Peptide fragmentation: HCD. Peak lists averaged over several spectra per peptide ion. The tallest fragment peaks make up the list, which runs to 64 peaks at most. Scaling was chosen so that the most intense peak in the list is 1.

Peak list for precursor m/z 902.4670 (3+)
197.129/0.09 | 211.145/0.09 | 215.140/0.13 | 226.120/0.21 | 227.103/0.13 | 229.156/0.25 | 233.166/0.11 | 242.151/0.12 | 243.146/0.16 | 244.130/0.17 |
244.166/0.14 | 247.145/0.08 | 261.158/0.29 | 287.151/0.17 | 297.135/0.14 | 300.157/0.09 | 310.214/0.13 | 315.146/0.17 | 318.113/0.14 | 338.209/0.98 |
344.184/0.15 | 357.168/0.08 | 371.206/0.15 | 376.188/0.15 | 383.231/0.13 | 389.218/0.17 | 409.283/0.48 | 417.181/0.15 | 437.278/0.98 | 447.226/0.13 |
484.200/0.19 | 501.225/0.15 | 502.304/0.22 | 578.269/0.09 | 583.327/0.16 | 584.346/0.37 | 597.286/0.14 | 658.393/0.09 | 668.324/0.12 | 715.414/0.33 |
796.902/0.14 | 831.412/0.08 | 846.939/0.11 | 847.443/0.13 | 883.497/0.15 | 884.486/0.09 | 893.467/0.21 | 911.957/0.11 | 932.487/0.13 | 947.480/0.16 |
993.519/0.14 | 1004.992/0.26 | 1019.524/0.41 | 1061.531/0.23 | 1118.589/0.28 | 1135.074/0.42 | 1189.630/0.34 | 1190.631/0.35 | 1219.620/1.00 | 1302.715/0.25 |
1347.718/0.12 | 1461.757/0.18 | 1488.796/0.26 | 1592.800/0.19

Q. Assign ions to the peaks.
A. 197.129 [a(2)], 227.103 [int(PE)], 242.151 [int(IQ)], 243.146 [y(2)-H2O], 244.130 [y(2)-NH3], 247.145 [int(VF)], 261.158 [y(2)], 300.157 [int(LDA)], 310.214 [a(3)], 318.113 [int(DAM)], 338.209 [b(3)], 371.206 [y(3)-H2O], 376.188 [int(FLD)], 389.218 [y(3)], 409.283 [a(4)], 417.181 [int(DAMV)], 437.278 [b(4)], 447.226 [int(FLDA)], 502.304 [y(4)], 584.346 [b(5)], 658.393 [y(6)], 715.414 [y(7)], 796.902 [y(14)^2], 883.497 [b(8)], 884.486 [b(8)+i], 911.957 [y(16)^2], 947.480 [y(17)^2], 993.519 [y(9)], 1004.992 [y(18)^2], 1061.531 [y(19)^2], 1135.074 [y(20)^2], 1219.620 [y(11)], 1347.718 [y(12)], 1461.757 [y(13)], 1592.800 [y(14)]

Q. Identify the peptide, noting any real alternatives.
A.
* Q[-17.0265]ILVFLDAMVMNKPEFMGGVIQNK - 99%

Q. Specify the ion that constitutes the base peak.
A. The annotation at m/z 1219.620 is y(11), which stands for the last 11 residues (PEFMGGVIQNK), charge 1+.

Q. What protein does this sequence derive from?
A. Quinone reductase (chrR, P0AGE6), residues 132 to 155.